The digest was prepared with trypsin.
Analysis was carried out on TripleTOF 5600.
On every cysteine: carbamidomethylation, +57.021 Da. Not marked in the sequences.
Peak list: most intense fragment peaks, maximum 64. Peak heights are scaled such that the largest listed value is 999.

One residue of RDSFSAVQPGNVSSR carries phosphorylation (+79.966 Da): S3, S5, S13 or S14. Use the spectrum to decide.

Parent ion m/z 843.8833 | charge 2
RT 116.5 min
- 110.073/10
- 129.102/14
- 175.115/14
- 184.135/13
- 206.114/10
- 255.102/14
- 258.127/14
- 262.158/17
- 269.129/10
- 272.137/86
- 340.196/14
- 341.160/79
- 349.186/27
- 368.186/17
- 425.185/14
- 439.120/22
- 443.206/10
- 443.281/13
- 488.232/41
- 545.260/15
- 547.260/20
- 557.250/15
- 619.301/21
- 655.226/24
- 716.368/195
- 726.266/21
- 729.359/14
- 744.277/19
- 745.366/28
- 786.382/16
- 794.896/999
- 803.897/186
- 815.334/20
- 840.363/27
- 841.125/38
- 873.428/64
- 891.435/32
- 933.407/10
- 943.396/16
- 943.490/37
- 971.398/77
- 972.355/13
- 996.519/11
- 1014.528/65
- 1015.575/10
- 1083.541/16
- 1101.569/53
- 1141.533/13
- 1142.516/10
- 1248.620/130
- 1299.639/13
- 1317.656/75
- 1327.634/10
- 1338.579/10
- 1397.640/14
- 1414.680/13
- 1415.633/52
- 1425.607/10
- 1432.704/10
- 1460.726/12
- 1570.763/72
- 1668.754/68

Looking at y11 at 1101.569 and y12 at 1248.620, the match is with S3, not with S5. A modification at S3 accounts for y7 at 716.368, b8 at 971.398 and y12 at 1248.620, whereas one at S13 does not. Agreement with y7 at 716.368, b8 at 971.398 and y12 at 1248.620 is found for S3 but not for S14. The site turns out to be S3: RDS[Phospho]FSAVQPGNVSSR.

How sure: high
Identified fragments:
m/z 272.14: b2
m/z 341.16: b3-H3PO4
m/z 349.19: y3
m/z 488.23: b4-H3PO4
m/z 545.26: y5-NH3
m/z 655.23: b5-H2O
m/z 716.37: y7
m/z 726.27: b6-H2O
m/z 744.28: b6
m/z 745.37: b7-H3PO4
m/z 794.90: precursor-H3PO4++
m/z 873.43: b8-H3PO4
m/z 943.49: y9
m/z 971.40: b8
m/z 996.52: y10-H2O
m/z 1014.53: y10
m/z 1083.54: y11-H2O
m/z 1101.57: y11
m/z 1141.53: b11-H3PO4
m/z 1248.62: y12
m/z 1317.66: y13-H3PO4
m/z 1327.63: b13-H3PO4
m/z 1338.58: b12
m/z 1397.64: y13-H2O
m/z 1414.68: b14-H3PO4
m/z 1415.63: y13
m/z 1425.61: b13
m/z 1432.70: y14-H3PO4